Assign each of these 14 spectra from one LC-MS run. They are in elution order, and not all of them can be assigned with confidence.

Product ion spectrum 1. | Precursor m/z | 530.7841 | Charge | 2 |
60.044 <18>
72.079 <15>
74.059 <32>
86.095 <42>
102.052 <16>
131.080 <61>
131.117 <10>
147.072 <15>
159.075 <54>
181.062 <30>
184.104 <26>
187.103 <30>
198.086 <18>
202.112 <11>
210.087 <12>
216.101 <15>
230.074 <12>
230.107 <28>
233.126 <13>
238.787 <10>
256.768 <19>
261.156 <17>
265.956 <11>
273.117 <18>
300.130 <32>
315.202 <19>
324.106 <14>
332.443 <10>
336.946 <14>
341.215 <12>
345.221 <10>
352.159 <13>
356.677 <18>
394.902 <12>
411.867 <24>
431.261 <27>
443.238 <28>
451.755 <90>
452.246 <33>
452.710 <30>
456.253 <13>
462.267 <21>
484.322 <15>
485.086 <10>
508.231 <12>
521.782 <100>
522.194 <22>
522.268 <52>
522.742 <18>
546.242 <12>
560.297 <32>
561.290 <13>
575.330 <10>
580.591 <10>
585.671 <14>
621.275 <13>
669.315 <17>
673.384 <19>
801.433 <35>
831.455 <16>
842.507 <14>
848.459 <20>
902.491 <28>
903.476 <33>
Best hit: SATGAIEGINK, 98%
Modifications: none
Elemental formula: C44H77N13O17
Calculated monoisotopic mass: 1059.5560 Da
Matched intensity: 44%
Bonds covered: 6 of 10
Ions assigned: 60.044 (a_1+); 74.059 (Imm-T); 86.095 (Imm-L/I); 131.080 (a_2+); 159.075 (b_2+); 261.156 (y_2+); 431.261 (y_4+); 443.238 (y_9-NH3++); 451.755 (y_9++); 521.782 (p-H2O++); 522.268 (p-NH3++); 560.297 (y_5+); 669.315 (b_8-H2O+); 673.384 (y_6+); 801.433 (y_8+); 902.491 (y_9+)

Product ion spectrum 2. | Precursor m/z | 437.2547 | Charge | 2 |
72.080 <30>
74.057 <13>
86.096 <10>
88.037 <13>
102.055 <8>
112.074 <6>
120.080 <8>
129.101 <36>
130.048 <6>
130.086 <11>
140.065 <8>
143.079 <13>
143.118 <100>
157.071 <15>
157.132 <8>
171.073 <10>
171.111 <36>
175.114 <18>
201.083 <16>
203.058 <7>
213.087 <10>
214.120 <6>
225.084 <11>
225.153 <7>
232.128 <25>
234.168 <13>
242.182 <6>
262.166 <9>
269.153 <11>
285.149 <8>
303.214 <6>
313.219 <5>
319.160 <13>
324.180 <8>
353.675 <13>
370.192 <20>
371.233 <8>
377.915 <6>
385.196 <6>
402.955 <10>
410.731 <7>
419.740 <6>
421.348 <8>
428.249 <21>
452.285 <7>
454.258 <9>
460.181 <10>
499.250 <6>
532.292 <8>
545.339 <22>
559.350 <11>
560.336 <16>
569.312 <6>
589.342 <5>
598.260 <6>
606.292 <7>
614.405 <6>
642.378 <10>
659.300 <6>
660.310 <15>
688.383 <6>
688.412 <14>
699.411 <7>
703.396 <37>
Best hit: unknown

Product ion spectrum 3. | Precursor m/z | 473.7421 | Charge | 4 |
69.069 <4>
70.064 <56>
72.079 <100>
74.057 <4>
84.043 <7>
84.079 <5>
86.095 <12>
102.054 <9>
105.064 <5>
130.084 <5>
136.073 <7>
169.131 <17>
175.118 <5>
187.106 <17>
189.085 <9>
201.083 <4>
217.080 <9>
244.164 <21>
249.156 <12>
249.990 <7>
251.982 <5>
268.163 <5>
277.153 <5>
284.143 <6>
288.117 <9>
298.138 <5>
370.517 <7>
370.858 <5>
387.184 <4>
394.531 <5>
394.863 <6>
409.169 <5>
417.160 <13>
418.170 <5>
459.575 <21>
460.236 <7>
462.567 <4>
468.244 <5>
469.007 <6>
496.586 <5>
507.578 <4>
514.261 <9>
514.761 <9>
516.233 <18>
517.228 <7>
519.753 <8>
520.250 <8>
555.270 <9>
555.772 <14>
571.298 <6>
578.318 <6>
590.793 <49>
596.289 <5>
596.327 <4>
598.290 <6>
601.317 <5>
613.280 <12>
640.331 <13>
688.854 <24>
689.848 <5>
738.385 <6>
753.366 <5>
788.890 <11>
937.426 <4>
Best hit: VSEAQPVAAYHHVEEPK picked at isotope +1, 80%; alternatively VSEAQ(deam)PVAAYHHVEEPK, 15%
Ions assigned, assuming the first: 70.064 (Imm-P); 72.079 (Imm-V); 84.043 (Imm-E-H2O); 102.054 (Imm-E); 130.084 (y_1-NH3+); 136.073 (Imm-Y); 187.106 (b_2+); 189.085 (internal-SE-CO); 217.080 (internal-SE); 244.164 (y_2+); 268.163 (internal-PVA); 288.117 (internal-SEA); 298.138 (b_3-H2O+); 370.517 (y_9+++); 387.184 (b_4+); 459.575 (y_12+++); 519.753 (y_8++); 520.250 (y_8++ 13C); 555.270 (y_9++); 555.772 (y_9++ 13C); 590.793 (y_10++); 601.317 (y_5+); 640.331 (y_11++); 688.854 (y_12++); 738.385 (y_6+)

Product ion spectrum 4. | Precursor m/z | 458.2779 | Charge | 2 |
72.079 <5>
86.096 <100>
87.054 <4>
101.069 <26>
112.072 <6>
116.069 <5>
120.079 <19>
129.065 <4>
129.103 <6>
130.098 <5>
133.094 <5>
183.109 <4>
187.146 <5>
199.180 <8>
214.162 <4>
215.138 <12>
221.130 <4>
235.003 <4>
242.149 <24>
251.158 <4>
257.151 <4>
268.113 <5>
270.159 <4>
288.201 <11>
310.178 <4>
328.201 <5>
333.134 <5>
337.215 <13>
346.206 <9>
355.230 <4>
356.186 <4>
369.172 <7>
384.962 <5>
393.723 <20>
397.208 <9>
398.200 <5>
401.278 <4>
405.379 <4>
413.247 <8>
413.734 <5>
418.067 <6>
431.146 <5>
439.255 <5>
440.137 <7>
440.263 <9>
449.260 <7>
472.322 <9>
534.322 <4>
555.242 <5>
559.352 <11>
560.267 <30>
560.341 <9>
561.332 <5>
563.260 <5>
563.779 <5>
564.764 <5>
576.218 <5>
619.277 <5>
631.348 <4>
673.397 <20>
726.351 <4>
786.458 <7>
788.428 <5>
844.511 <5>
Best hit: AGLNSAIIR picked at isotope +1, 98%
Modifications: none
Elemental formula: C39H71N13O12
Calculated monoisotopic mass: 913.5345 Da
Matched intensity: 41%
Bonds covered: 5 of 8
Ions assigned: 86.096 (Imm-L/I); 87.054 (Imm-N); 101.069 (a_2+); 129.065 (b_2+); 242.149 (b_3+); 288.201 (y_2+); 328.201 (y_6-H2O++); 356.186 (b_4+); 413.247 (y_8-H2O++); 449.260 (p-NH3++); 472.322 (y_4+); 559.352 (y_5+); 673.397 (y_6+)

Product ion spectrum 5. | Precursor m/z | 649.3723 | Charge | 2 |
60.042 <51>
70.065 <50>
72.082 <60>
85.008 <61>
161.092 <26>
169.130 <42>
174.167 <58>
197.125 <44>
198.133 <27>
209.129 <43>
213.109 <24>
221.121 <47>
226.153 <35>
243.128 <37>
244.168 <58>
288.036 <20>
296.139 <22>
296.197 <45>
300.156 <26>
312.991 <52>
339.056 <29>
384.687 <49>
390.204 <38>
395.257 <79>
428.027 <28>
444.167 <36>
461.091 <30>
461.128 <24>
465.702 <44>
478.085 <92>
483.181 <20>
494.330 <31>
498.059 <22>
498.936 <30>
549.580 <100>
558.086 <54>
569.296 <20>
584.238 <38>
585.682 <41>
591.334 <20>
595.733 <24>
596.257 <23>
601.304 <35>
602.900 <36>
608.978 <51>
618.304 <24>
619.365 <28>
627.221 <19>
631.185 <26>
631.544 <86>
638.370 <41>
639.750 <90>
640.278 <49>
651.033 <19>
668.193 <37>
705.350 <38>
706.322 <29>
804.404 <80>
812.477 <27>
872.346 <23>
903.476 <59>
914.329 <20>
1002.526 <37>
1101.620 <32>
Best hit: unassigned

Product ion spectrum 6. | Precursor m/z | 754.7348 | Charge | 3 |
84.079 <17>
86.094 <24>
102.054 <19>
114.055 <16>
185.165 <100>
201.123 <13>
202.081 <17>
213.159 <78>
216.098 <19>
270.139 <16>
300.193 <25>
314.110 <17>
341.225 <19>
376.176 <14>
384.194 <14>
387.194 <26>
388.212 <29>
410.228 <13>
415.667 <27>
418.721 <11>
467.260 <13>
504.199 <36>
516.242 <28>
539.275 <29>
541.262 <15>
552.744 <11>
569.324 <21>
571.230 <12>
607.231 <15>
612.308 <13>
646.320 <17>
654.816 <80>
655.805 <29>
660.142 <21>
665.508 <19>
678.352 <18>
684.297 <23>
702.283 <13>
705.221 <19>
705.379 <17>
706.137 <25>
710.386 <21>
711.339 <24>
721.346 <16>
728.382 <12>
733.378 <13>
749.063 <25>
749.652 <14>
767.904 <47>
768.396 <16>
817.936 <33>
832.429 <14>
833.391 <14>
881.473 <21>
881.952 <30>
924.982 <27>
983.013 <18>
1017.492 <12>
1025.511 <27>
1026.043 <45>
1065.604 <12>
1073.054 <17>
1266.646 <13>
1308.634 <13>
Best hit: LVSNSQVILPNSENT(fo)VGGHLR, 20%; alternatively LVSNSQVILPNS(fo)ENTVGGHLR, 15%
Ions assigned, assuming the first: 86.094 (Imm-L/I); 102.054 (Imm-E); 185.165 (a_2+); 213.159 (b_2+); 300.193 (b_3+); 612.308 (b_6-NH3+); 654.816 (y_12++); 710.386 (b_7-H2O+); 728.382 (b_7+); 749.063 (p-NH3+++); 767.904 (y_14++); 881.473 (y_8+); 924.982 (y_17++); 1025.511 (y_19++); 1308.634 (y_12+)

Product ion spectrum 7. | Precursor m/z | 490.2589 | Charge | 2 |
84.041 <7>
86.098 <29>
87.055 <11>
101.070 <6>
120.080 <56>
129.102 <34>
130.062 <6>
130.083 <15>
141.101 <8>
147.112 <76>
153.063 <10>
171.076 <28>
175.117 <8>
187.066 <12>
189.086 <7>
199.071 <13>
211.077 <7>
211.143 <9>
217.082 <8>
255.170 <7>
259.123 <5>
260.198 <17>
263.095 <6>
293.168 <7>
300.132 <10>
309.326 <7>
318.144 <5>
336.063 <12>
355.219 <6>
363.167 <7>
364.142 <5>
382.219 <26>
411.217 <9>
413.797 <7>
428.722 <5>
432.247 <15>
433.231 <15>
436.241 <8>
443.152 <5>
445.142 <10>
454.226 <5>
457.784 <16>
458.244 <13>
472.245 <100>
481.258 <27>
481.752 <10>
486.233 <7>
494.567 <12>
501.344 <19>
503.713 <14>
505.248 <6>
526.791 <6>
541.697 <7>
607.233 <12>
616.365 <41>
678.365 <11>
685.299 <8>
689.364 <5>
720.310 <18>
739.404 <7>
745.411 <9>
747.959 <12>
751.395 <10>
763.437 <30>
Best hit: (fo)-STFDQLLK, 70%; alternatively S(fo)TFDQLLK, 15%; alternatively ST(fo)FDQLLK, 5%
Ions assigned, assuming the first: 86.098 (Imm-L/I); 101.070 (Imm-Q); 120.080 (Imm-F); 129.102 (y_1-H2O+); 147.112 (y_1+); 189.086 (a_2+); 199.071 (b_2-H2O+); 217.082 (b_2+); 260.198 (y_2+); 382.219 (y_6++); 481.258 (p-H2O++); 481.752 (p-NH3++); 501.344 (y_4+); 607.233 (b_5+); 616.365 (y_5+); 720.310 (b_6+); 745.411 (y_6-H2O+); 763.437 (y_6+)

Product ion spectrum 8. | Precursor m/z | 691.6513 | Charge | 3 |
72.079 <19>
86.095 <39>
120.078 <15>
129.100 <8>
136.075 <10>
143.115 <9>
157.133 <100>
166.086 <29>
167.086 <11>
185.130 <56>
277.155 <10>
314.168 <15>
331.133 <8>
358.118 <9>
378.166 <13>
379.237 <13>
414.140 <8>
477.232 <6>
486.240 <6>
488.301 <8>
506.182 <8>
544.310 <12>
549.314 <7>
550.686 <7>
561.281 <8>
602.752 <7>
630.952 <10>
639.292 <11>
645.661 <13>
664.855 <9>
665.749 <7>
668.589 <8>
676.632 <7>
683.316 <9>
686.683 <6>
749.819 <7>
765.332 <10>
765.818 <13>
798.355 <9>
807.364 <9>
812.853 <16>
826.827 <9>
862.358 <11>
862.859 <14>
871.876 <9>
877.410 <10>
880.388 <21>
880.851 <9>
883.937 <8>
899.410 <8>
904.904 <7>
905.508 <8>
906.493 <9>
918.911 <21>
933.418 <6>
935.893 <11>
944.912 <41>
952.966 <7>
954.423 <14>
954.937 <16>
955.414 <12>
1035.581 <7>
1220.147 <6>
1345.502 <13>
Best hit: AIEFNDYC(cam)HNHQPPIAF, 85%
Modifications: carbamidomethylation on C8
Elemental formula: C94H129N25O27S
Calculated monoisotopic mass: 2071.9210 Da
Matched intensity: 49%
Bonds covered: 7 of 16
Ions assigned: 86.095 (Imm-L/I); 120.078 (Imm-F); 136.075 (Imm-Y); 157.133 (a_2+); 166.086 (y_1+); 185.130 (b_2+); 314.168 (b_3+); 544.310 (y_5+); 749.819 (y_12++); 862.358 (b_14++); 862.859 (b_14++ 13C); 871.876 (y_14-NH3++); 880.388 (y_14++); 918.911 (b_15++); 935.893 (y_15-H2O++); 944.912 (y_15++); 954.423 (b_16++)

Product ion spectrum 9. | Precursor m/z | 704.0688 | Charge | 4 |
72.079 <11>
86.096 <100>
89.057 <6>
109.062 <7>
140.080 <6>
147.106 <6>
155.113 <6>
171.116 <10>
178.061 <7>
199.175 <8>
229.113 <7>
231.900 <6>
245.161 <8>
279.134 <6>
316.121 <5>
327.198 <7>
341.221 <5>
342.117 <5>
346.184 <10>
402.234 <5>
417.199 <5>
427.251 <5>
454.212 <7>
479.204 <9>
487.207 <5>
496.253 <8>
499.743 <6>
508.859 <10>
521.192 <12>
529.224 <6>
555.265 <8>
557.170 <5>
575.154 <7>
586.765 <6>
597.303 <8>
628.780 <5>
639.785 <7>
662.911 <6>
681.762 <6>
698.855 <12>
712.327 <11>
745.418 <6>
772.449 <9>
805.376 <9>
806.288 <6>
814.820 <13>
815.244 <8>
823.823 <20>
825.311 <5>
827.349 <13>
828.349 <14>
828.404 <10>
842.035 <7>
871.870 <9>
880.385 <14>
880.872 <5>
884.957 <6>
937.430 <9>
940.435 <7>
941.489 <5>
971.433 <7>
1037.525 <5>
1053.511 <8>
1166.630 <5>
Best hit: LHFHDC(cam)FVNGC(cam)DGSILLDDTSSFR picked at isotope +1, 85%
Modifications: carbamidomethylation on C6 and carbamidomethylation on C11
Elemental formula: C121H178N34O40S2
Calculated monoisotopic mass: 2811.2381 Da
Matched intensity: 42%
Bonds covered: 8 of 23
Ions assigned: 72.079 (Imm-V); 86.096 (Imm-L/I); 479.204 (b_7++); 496.253 (y_4+); 597.303 (y_5+); 712.327 (y_6+); 814.820 (b_14-H2O++); 823.823 (b_14++); 827.349 (y_7+); 828.349 (y_7+ 13C); 871.870 (b_15-NH3++); 880.385 (b_15++); 940.435 (y_8+); 1053.511 (y_9+)

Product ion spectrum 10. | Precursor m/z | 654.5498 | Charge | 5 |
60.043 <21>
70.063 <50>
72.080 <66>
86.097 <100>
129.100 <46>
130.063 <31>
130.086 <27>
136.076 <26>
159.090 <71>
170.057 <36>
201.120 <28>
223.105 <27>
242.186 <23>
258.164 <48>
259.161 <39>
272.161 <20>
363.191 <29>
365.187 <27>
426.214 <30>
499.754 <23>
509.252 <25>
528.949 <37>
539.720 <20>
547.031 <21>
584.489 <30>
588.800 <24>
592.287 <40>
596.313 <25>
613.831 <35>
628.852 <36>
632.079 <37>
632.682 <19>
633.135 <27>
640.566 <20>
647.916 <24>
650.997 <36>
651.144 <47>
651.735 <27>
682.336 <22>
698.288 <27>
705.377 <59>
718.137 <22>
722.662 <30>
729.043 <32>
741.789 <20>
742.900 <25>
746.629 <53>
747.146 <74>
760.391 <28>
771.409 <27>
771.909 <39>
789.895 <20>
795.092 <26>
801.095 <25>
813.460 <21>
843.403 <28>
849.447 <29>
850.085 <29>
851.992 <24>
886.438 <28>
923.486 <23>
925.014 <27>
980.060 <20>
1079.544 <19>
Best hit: WVDVLADHRVTHEVRSIWISYLTQTDK picked at isotope +1, 60%
Ions assigned: 60.043 (Imm-S); 72.080 (Imm-V); 86.097 (Imm-L/I); 130.086 (y_1-NH3+); 136.076 (Imm-Y); 159.090 (Imm-W); 258.164 (a_2+); 363.191 (y_3+); 426.214 (y_7-NH3++); 592.287 (y_5+); 596.313 (b_10++); 705.377 (y_6+); 923.486 (y_23+++)

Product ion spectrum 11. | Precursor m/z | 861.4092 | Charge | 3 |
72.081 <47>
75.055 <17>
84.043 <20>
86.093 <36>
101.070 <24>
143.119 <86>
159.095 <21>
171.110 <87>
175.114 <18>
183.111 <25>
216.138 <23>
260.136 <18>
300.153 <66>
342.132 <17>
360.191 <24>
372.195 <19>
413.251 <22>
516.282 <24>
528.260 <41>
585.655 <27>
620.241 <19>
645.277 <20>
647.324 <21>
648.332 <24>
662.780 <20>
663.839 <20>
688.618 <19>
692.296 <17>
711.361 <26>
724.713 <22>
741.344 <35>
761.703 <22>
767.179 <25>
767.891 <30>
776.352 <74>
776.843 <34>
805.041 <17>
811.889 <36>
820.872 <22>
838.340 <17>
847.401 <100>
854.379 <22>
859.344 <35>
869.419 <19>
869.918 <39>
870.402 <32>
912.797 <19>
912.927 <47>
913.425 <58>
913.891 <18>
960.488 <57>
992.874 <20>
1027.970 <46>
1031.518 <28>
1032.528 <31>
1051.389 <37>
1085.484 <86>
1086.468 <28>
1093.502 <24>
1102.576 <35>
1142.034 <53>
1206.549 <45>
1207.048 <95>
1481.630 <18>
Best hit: AVELDTESDGAEIQAALAEWTGQR + a sodium ion in place of a proton (+21.982 Da) (site open), 90%
Ions assigned: 72.081 (Imm-V); 84.043 (Imm-E-H2O); 101.070 (Imm-Q); 143.119 (a_2+); 171.110 (b_2+); 300.153 (b_3+); 528.260 (b_5+); 647.324 (y_5+); 663.839 (y_12-NH3++); 811.889 (y_15++); 847.401 (y_7+); 869.419 (y_16++); 869.918 (y_16++ 13C); 912.927 (y_17++); 913.425 (y_17++ 13C); 960.488 (y_8+); 1027.970 (y_19++); 1031.518 (y_9+); 1032.528 (y_9+ 13C); 1085.484 (y_20++); 1102.576 (y_10+); 1142.034 (y_21++); 1206.549 (y_22++); 1207.048 (y_22++ 13C)

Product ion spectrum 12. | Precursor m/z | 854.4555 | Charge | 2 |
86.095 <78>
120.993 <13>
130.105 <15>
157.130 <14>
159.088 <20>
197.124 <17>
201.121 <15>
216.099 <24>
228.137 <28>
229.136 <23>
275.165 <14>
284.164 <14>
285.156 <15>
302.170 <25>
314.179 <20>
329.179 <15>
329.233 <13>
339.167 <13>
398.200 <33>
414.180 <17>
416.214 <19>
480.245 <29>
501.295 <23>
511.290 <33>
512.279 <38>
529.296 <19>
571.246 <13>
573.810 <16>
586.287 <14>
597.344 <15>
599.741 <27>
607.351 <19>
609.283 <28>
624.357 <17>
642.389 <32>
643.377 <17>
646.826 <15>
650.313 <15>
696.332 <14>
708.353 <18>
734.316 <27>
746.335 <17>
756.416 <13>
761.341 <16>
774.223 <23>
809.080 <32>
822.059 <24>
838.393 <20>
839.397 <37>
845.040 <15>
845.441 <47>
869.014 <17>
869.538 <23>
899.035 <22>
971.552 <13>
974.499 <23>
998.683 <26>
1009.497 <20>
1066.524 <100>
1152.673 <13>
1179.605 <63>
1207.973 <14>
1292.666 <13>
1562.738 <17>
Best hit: unassigned

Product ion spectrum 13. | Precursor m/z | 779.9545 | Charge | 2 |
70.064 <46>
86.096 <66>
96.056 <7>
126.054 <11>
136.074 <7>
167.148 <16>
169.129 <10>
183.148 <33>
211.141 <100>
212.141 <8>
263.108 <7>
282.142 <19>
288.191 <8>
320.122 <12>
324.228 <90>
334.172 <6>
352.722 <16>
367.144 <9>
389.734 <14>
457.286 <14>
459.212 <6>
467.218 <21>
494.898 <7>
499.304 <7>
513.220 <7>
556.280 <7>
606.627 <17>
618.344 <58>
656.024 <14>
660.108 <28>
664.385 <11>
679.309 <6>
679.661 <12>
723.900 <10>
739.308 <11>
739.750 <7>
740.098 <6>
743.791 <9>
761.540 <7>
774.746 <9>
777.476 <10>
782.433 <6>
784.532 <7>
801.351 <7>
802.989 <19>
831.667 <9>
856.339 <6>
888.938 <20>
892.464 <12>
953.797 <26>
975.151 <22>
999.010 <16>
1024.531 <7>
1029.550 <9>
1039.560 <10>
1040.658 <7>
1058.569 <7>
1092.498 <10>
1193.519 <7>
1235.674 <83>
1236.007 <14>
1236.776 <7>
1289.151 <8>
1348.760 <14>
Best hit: IPIPVFDLYGVGLR, 35%
Ions assigned: 70.064 (Imm-P); 86.096 (Imm-L/I); 136.074 (Imm-Y); 183.148 (a_2+); 211.141 (b_2+); 324.228 (b_3+); 618.344 (y_11++); 664.385 (y_6+); 777.476 (y_7+); 782.433 (b_7+); 1039.560 (y_9+); 1235.674 (y_11+); 1348.760 (y_12+)

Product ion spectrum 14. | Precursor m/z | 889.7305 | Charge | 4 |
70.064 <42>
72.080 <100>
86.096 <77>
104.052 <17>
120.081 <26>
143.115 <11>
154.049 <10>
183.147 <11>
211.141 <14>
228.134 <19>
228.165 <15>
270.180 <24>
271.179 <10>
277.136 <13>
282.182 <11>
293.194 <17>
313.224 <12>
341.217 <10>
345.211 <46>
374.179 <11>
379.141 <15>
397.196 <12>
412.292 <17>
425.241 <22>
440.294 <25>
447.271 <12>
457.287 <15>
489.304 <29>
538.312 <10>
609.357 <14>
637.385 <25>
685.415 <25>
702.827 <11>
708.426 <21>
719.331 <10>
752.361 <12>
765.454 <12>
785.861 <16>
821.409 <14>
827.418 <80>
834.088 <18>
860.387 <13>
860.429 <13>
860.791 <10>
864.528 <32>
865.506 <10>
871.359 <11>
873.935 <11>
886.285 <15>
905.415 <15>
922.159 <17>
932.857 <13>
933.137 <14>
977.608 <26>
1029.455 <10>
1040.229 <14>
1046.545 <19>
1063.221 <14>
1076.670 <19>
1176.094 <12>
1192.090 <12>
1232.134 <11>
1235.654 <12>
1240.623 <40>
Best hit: VGLVAPIDVIVPPGNTGLDPSQTSFFQVLNIPTK with a sodium ion in place of a proton (+21.982 Da) (unlocalised), 40%
Ions assigned: 70.064 (Imm-P); 72.080 (Imm-V); 86.096 (Imm-L/I); 120.081 (Imm-F); 228.134 (internal-QV); 270.180 (b_3+); 282.182 (internal-API); 341.217 (internal-QVL); 345.211 (y_3+); 412.292 (a_5+); 425.241 (internal-PIDV); 440.294 (b_5+); 685.415 (y_6+); 765.454 (b_8+); 864.528 (b_9+); 977.608 (b_10+); 1076.670 (b_11+); 1192.090 (y_22++); 1232.134 (y_23-NH3++); 1240.623 (y_23++)

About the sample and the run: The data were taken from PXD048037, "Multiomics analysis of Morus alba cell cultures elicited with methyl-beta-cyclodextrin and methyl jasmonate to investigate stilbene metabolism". Organism of origin: Morus alba. Cleavage enzyme: trypsin. Instrument: 6550 iFunnel Q-TOF LC/MS (fragmentation by CID).